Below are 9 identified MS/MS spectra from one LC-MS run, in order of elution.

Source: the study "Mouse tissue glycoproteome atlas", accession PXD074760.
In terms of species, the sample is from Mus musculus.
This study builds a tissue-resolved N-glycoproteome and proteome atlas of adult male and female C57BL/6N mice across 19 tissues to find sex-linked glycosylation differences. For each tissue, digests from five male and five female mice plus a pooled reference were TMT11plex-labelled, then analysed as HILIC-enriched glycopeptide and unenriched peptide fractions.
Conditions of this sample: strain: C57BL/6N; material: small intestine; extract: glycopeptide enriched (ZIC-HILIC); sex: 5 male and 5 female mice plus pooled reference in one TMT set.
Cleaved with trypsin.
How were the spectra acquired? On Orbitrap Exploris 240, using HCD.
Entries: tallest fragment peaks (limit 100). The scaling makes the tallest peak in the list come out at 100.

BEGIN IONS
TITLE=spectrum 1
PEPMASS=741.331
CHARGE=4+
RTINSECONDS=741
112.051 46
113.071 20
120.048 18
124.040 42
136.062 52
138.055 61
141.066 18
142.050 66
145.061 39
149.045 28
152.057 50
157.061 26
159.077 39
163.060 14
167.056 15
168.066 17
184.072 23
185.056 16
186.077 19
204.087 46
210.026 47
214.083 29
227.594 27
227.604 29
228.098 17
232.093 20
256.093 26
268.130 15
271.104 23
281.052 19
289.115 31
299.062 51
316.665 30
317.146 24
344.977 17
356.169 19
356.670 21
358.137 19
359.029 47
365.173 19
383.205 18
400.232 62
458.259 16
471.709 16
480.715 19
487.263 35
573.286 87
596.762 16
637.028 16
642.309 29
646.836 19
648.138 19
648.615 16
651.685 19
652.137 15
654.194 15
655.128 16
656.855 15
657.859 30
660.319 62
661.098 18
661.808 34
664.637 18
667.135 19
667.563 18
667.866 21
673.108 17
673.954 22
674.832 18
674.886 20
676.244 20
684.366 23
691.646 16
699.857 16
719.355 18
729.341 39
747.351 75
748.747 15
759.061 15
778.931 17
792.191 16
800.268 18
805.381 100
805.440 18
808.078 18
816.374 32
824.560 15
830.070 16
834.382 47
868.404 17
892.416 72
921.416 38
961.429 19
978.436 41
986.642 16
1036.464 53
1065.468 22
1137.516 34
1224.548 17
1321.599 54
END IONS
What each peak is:
mz,ion
400.23,y4
487.26,y5 +S
805.38,y9
892.42,y10 +S
1036.46,y12 +GS
1137.52,y13 +T
1224.55,y14 +S
1321.60,y15 +P
458.26,b4
573.29,b5 +N(deam)
660.32,b6 +S
747.35,b7 +S
834.38,b8 +S
921.42,b9 +S
978.44,b10 +G
1065.47,b11 +S
383.21,y4-NH3
961.43,y11-H2O
642.31,b6-H2O
729.34,b7-H2O
816.37,b8-H2O
719.36,a7
214.08,internal-SSG-H2O
232.09,internal-SSG
289.12,internal-SGSG
Peptide call: (tmt)-GGGGN(deam)SSSSGSGSGSGSGSPSTGSSGSSSSPGAR (strong, 90%)

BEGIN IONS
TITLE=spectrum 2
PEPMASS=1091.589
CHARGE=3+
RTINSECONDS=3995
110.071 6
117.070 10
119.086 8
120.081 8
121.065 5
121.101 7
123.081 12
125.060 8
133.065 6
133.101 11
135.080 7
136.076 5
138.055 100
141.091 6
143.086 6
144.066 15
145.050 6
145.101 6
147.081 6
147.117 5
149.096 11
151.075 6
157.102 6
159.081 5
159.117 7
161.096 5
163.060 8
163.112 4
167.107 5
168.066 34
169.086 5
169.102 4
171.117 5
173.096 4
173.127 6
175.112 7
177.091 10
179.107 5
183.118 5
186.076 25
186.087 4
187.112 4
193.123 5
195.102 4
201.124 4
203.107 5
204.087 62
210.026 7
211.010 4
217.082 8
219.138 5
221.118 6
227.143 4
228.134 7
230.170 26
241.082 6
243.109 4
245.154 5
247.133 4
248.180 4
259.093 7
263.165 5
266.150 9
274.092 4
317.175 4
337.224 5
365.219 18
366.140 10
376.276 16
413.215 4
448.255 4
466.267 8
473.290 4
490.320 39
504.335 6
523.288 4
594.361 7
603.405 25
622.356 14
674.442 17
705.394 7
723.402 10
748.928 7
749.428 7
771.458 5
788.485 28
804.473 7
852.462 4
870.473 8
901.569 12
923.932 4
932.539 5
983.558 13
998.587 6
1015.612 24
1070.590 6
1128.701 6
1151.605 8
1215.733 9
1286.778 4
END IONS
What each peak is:
mz,ion
376.28,y1 +K(tmt)
490.32,y2 +N
603.41,y3 +I
674.44,y4 +A
788.49,y5 +N
901.57,y6 +L
1015.61,y7 +N
1128.70,y8 +I
1215.73,y9 +S
1286.78,y10 +A
201.12,b2 +TV
466.27,b5 +PPA
723.40,b8 +VTG
1070.59,b11 +VTF
473.29,y2-NH3
771.46,y5-NH3
998.59,y7-NH3
448.26,b5-H2O
705.39,b8-H2O
173.13,a2
243.11,internal-GGQ
266.15,internal-PPA
365.22,internal-VPPA
413.22,internal-NLNA
523.29,internal-PPAVTG
120.08,F immonium
230.17,tag ion
Peptide call: TVPPAVTGVTFLSGGQSEEEASINLNAINK(tmt) (strong, 90%)

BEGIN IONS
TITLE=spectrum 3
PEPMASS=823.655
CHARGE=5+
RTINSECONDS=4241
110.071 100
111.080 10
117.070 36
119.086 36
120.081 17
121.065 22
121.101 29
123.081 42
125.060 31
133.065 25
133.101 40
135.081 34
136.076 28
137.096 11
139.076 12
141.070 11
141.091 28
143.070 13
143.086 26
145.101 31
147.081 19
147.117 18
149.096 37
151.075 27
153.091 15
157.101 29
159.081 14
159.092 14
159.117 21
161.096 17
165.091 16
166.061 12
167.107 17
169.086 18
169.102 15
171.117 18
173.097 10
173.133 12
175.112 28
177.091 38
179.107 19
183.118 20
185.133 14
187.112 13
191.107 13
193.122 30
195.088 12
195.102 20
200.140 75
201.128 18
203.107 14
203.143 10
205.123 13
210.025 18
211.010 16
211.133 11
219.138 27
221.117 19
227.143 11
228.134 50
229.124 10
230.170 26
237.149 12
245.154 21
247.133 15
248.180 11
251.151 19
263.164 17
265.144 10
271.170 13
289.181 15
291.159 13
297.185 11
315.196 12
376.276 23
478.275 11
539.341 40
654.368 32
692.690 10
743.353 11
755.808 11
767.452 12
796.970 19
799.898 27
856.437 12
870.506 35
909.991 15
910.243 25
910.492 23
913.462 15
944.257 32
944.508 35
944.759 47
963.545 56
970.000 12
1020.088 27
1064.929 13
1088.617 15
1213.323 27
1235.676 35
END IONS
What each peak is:
mz,ion
376.28,y1 +K(tmt)
539.34,y2 +Y
654.37,y3 +D
767.45,y4 +I
1235.68,y8
796.97,y9(2+) +K(tmt)
870.51,y10(2+) +F
963.55,y11(2+) +W
1020.09,y12(2+) +L
1088.62,y13(2+) +H
228.13,b2 +NI
478.28,b4 +IH
913.46,b15(2+)
970.00,b16(2+) +I
692.69,b17(3+) +H
200.14,a2
110.07,H immonium
120.08,F immonium
136.08,Y immonium
159.09,W immonium
230.17,tag ion
Peptide call: NIIHGSDSVESAEK(tmt)EIHLWFK(tmt)PEELIDYK(tmt) (strong, 90%)

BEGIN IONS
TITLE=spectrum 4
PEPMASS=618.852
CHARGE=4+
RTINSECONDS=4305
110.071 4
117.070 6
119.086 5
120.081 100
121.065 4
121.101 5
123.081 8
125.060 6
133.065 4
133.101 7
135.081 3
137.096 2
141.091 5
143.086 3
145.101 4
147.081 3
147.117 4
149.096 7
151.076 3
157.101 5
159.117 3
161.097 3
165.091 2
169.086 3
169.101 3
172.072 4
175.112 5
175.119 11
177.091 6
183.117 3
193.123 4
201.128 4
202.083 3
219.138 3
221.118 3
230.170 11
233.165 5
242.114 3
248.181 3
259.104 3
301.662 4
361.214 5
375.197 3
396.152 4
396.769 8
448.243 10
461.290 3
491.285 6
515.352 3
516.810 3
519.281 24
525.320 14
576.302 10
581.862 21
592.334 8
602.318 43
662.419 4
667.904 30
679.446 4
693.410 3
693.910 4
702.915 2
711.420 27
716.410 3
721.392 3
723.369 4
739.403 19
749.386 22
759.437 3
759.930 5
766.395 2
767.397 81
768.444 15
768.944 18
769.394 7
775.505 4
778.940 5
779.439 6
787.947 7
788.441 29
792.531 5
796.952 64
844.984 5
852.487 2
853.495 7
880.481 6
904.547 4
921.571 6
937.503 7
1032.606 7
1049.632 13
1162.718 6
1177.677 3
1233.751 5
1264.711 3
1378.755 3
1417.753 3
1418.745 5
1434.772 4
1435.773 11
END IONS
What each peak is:
mz,ion
175.12,y1 +R
679.45,y3 +FK(tmt)
792.53,y4 +L
396.77,y4(2+)
921.57,y5 +E
461.29,y5(2+)
1049.63,y6 +Q
525.32,y6(2+)
1162.72,y7 +I
581.86,y7(2+)
1233.75,y8 +A
667.90,y9(2+) +T
711.42,y10(2+) +S
768.44,y11(2+) +N
796.95,y12(2+) +G
853.50,y13(2+) +I
361.21,b1 +(tmt)-M
448.24,b2 +S
519.28,b3 +A
767.40,b5 +TF
880.48,b6 +I
937.50,b7 +G
515.35,y2-NH3
662.42,y3-NH3
775.51,y4-NH3
904.55,y5-NH3
1032.61,y6-NH3
516.81,y6-NH3(2+)
759.44,y11-H2O(2+)
759.93,y11-NH3(2+)
787.95,y12-H2O(2+)
788.44,y12-NH3(2+)
844.98,y13-NH3(2+)
602.32,b4-H2O
749.39,b5-H2O
491.29,a3
739.40,a5
852.49,a6
172.07,internal-GN
202.08,internal-NS
259.10,internal-GNS
120.08,F immonium
230.17,tag ion
768.94,y11(2+)+i
Peptide call: (tmt)-MSATFIGNSTAIQELFK(tmt)R (strong, 90%)

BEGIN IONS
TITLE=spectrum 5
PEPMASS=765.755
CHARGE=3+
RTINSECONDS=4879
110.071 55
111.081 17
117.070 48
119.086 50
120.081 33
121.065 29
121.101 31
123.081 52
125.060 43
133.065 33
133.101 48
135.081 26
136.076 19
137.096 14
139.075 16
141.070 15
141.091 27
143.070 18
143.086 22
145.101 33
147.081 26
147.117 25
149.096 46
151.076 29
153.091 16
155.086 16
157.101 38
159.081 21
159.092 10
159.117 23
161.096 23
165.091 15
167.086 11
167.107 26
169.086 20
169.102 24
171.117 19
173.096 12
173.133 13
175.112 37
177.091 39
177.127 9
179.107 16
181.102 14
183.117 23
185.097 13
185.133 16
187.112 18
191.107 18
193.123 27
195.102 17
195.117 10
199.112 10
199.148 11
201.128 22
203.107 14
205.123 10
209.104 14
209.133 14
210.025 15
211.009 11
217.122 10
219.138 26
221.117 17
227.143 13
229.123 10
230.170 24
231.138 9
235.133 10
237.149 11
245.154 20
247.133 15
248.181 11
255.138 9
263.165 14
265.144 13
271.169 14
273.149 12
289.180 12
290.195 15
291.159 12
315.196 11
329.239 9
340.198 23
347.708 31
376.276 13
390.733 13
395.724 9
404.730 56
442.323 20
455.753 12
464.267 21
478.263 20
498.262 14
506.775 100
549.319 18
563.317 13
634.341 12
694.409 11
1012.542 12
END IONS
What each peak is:
mz,ion
340.20,y3 +HAI
329.24,b1 +(tmt)-V
442.32,b2 +I
290.20,b3(2+) +H
694.41,b4 +D
347.71,b4(2+)
404.73,b5(2+) +N
478.26,b6(2+) +F
1012.54,b7 +G
506.78,b7(2+)
563.32,b8(2+) +I
395.72,b5-H2O(2+)
498.26,b7-NH3(2+)
110.07,H immonium
120.08,F immonium
230.17,tag ion
Peptide call: (tmt)-VIHDNFGIVEGLMTTVHAI (very strong, 98%)

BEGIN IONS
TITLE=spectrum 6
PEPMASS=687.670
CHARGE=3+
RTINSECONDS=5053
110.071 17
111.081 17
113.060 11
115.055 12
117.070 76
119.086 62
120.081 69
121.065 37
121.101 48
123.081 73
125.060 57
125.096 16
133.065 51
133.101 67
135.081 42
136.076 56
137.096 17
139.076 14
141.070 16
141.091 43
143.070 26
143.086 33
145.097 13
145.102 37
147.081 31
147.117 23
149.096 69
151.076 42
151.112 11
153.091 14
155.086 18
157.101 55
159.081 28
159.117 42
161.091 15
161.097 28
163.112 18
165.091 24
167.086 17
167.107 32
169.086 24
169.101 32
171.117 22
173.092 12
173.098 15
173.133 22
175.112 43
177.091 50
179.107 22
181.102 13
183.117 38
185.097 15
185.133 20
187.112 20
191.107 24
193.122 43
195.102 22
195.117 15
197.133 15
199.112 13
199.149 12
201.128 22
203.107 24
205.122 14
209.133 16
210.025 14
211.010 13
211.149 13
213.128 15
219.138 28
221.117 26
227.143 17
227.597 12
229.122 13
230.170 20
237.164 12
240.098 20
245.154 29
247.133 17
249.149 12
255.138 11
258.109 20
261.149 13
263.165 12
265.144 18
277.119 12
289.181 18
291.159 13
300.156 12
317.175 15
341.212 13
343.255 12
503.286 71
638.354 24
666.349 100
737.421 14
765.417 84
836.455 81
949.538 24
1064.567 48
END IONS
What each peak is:
mz,ion
161.09,y2 +AA
343.26,b1 +(tmt)-L
503.29,b2 +C(cam)
666.35,b3 +Y
765.42,b4 +V
836.46,b5 +A
949.54,b6 +L
1064.57,b7 +D
638.35,a3
737.42,a4
300.16,internal-ALD
120.08,F immonium
136.08,Y immonium
230.17,tag ion
Peptide call: (tmt)-LC(cam)YVALDFEQEMATAA (very strong, 99%)

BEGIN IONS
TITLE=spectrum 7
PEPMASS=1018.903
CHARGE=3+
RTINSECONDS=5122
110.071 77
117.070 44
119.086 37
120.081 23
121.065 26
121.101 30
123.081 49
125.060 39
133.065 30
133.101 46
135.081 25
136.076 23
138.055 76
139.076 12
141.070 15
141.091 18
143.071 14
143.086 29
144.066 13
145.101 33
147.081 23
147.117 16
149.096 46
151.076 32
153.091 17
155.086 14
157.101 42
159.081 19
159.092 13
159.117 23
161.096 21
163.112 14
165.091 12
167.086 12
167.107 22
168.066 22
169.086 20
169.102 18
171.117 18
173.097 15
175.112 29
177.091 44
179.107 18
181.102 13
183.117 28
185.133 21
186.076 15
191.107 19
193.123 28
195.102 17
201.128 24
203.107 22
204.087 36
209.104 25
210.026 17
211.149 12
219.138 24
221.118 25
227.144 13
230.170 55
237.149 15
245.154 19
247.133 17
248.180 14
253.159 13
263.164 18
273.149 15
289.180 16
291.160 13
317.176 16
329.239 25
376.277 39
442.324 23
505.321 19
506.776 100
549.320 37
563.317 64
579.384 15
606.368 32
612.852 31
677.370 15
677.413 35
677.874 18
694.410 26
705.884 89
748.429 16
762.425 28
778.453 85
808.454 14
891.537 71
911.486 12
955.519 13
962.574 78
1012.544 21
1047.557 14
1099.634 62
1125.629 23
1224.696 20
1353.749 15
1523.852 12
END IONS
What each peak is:
mz,ion
376.28,y1 +K(tmt)
505.32,y2 +Q(deam)
606.37,y3 +T
778.45,y5 +TA
891.54,y6 +I
962.57,y7 +A
1099.63,y8 +H
329.24,b1 +(tmt)-V
442.32,b2 +I
579.38,b3 +H
694.41,b4 +D
808.45,b5 +N
955.52,b6 +F
1012.54,b7 +G
506.78,b7(2+)
1125.63,b8 +I
563.32,b8(2+)
1224.70,b9 +V
612.85,b9(2+)
1353.75,b10 +E
677.37,b10(2+)
705.88,b11(2+) +G
1523.85,b12 +L
762.43,b12(2+)
110.07,H immonium
120.08,F immonium
230.17,tag ion
677.87,b10(2+)+i
Peptide call: (tmt)-VIHDNFGIVEGLMTTVHAITATQ(deam)K(tmt) (very strong, 99%)

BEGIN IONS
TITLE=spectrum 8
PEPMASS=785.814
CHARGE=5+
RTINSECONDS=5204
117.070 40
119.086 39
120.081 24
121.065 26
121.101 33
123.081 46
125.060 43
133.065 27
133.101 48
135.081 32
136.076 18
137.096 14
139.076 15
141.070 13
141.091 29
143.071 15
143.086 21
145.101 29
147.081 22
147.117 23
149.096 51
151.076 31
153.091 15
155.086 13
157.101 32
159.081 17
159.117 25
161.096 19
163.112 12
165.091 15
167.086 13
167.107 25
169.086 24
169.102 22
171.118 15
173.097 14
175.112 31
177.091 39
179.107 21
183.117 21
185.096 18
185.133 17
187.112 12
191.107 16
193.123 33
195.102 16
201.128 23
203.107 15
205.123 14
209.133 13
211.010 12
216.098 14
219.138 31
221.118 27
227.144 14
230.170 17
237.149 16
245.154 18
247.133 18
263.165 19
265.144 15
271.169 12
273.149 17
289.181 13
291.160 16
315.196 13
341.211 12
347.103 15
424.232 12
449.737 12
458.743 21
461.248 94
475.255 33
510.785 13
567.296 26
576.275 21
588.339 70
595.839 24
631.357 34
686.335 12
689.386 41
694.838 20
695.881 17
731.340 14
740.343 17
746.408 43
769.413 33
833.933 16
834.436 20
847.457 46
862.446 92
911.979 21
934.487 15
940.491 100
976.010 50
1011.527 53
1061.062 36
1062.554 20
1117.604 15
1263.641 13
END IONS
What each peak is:
mz,ion
461.25,y4
576.28,y5 +N(deam)
510.79,y7(2+) +SK(tmt)
595.84,y9(2+) +GI
631.36,y10(2+) +A
695.88,y11(2+) +E
769.41,y12(2+) +F
833.93,y13(2+) +E
862.45,y14(2+) +G
911.98,y15(2+) +V
940.49,y16(2+) +G
976.01,y17(2+) +A
1011.53,y18(2+) +A
1061.06,y19(2+) +V
1117.60,y20(2+) +I
475.26,b2 +(tmt)-NM
588.34,b3 +I
689.39,b4 +T
746.41,b5 +G
847.46,b6 +T
934.49,b7 +S
1062.55,b8 +Q
347.10,internal-ADC(cam)
120.08,F immonium
230.17,tag ion
834.44,y13(2+)+i
Peptide call: (tmt)-NMITGTSQADC(cam)AVLIVAAGVGEFEAGISK(tmt)N(deam)GQTR (very strong, 98%)

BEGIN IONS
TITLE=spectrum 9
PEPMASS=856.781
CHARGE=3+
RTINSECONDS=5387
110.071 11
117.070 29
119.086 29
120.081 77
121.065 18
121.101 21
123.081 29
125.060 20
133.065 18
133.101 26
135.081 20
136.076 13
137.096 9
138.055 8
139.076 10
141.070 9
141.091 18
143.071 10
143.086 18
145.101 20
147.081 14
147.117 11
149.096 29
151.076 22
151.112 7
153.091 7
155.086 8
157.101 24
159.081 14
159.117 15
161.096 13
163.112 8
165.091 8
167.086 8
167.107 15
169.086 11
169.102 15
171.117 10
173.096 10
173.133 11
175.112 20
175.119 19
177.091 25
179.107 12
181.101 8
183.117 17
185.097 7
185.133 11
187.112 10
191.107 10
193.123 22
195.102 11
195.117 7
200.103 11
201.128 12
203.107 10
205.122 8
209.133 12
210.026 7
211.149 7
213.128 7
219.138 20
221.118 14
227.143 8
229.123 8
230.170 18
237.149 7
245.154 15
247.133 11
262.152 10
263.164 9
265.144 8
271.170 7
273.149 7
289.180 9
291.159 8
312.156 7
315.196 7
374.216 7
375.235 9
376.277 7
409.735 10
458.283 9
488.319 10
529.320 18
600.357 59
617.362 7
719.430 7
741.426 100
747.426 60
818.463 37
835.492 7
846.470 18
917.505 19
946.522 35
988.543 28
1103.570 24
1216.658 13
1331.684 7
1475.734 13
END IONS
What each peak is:
mz,ion
175.12,y1 +R
262.15,y2 +S
375.24,y3 +L
488.32,y4 +L
617.36,y5 +Q(deam)
846.47,y7 +TQ
917.51,y8 +A
988.54,y9 +A
1103.57,y10 +D
1216.66,y11 +L
1331.68,y12 +D
1475.73,y14 +GS
458.28,b2 +(tmt)-EV
529.32,b3 +A
600.36,b4 +A
747.43,b5 +F
818.46,b6 +A
946.52,b7 +Q
719.43,a5
120.08,F immonium
230.17,tag ion
Peptide call: (tmt)-EVAAFAQFGSDLDAATQQ(deam)LLSR (strong, 95%)